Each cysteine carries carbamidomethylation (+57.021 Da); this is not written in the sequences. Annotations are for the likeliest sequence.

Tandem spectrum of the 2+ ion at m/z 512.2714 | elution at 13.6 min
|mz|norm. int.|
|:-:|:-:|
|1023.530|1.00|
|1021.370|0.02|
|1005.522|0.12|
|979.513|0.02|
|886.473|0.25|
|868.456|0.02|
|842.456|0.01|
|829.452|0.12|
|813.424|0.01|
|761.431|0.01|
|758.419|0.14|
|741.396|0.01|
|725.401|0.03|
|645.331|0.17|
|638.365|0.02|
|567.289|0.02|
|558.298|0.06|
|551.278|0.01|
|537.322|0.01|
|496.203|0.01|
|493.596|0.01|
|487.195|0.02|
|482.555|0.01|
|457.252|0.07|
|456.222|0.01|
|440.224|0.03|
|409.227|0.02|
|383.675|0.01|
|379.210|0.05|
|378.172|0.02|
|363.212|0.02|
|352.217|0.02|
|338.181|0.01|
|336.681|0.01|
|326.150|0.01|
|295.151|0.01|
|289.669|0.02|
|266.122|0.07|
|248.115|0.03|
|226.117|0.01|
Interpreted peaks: 457.252: y4; 558.298: y5; 645.331: y6; 758.419: y7; 829.452: y8; 886.473: y9; 266.122: b3; 379.210: b4; 567.289: b6; 440.224: y4-NH3; 741.396: y7-NH3; 868.456: y9-H2O; 248.115: b3-H2O; 1023.530: prec; 226.117: int PQ
Top candidate: HGALSTPQGR
Confidence: near certain, 99%
Lower-ranked matches: none in contention
PTMs: none | Chemical formula: C42H70N16O14 | Theoretical neutral mass: 1022.5257 Da | Precursor mass error: +2.4 ppm | Share of listed intensity explained: 81% | Bond coverage: 6 of 9 | Stretches of unproven order: P7-R10

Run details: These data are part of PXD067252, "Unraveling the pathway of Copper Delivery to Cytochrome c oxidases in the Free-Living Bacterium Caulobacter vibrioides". The biological material was derived from Caulobacter vibrioides NA1000. The sample: strain: NA1000; material: whole cells. Proteins were proteolysed with trypsin. The measurements were made on timsTOF Pro.